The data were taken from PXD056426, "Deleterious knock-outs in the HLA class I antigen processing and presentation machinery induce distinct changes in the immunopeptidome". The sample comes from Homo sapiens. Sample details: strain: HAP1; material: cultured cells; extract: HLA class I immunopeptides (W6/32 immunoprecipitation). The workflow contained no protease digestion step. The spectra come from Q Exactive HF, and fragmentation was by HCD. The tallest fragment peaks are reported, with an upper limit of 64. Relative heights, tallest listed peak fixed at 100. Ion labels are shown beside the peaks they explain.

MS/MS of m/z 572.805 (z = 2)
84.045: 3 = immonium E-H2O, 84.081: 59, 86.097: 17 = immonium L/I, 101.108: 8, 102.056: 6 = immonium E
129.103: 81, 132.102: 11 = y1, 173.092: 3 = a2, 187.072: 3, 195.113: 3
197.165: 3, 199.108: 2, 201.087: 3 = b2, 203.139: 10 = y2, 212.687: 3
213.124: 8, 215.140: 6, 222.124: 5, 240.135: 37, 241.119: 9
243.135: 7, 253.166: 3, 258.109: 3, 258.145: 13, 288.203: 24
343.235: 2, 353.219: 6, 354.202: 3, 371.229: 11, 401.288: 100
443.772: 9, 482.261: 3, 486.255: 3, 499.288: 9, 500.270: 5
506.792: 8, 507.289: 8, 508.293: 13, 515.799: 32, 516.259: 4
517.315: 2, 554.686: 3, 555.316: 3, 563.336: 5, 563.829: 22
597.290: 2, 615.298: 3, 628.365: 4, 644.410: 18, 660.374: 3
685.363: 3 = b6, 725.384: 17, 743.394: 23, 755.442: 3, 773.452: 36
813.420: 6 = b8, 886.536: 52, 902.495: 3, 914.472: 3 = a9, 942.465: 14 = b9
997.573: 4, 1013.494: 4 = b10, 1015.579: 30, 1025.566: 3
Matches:
  AEQRVTAGEAL, high
Modifications: none | Chemical formula: C47H81N15O18 | Monoisotopic mass: 1143.5884 Da | Explained intensity: 10% | Bond coverage: 5 of 10 | From protein: Mitogen-activated protein kinase 12 (MAPK12, P53778) | Protein positions: 296-306 | Measured neutral mass: 1143.595 Da | Order not fixed by the main ion series: A1-E2, Q3-T6, A7-G8
Apparently also in the isolation window: KEIEKDLRL [z=2] - b2 258.145, y2 288.203, b3 371.229, y3 401.288, b4 500.270, b5 628.365, y5 644.410, b6 743.394, y6 773.452, y7 886.536, y8 1015.579